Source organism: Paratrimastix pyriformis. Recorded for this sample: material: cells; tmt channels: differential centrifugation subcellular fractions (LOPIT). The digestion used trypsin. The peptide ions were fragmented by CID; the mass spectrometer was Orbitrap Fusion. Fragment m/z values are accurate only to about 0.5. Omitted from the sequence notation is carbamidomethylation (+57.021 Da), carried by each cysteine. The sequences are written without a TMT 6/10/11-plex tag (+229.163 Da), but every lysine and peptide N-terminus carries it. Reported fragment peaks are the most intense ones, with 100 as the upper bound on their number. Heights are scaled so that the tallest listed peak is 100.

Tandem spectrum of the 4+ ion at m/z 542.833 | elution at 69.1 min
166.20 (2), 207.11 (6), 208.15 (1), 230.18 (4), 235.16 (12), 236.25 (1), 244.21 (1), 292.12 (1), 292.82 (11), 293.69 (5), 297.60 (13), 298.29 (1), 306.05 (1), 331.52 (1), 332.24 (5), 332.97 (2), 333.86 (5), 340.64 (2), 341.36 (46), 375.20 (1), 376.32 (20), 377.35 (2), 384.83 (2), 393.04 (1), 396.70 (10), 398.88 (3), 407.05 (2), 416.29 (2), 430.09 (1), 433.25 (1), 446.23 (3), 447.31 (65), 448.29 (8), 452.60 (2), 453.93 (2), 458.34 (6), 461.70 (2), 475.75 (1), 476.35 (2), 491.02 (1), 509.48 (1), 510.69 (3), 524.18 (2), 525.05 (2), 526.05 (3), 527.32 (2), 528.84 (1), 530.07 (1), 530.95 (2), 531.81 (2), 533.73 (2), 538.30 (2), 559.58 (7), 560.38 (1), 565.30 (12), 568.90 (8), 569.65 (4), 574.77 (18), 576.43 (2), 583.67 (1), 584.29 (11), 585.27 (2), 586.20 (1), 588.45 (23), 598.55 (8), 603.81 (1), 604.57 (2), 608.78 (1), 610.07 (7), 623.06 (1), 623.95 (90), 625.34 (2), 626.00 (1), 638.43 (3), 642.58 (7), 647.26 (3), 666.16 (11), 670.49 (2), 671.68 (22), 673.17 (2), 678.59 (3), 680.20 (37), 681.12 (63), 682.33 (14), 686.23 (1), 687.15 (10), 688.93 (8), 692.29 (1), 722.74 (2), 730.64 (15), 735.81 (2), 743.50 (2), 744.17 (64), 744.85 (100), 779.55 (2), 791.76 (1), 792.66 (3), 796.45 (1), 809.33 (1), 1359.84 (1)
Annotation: y1 376.32, y2 447.31, y3 584.29, y3^2 292.82, y4^2 341.36, y8^2 526.05, y10^2 610.07, y11^2 638.43, y12^2 687.15, y12^3 458.34, b5^2 398.88, b8^2 524.18, b10^2 588.45, b11^2 623.95, b12^2 680.20, b13^2 744.85, b16^3 598.55, b12-H2O^2 671.68, b15^3 or y15-NH3^3 574.77, y1+i 377.35, y2+i 448.29, y3+i 585.27
Putative peptide: TVRPLPGPAGALQPHAK (prob. 0.99)
Mods: only the fixed ones
Chemical formula: C93[13C]8H168N26[15N]2O24
Theoretical neutral mass: 2167.2995 Da
Explained intensity: 57%
Backbone bonds with an ion: 12 of 16
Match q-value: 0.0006
Source protein: Cullin-associated NEDD8-dissociated protein 1 (PAPYR_1660, A0ABQ8UUC3)
Protein positions: 540-556
Protein's organism: Paratrimastix pyriformis
Order taken from the database: T1-L5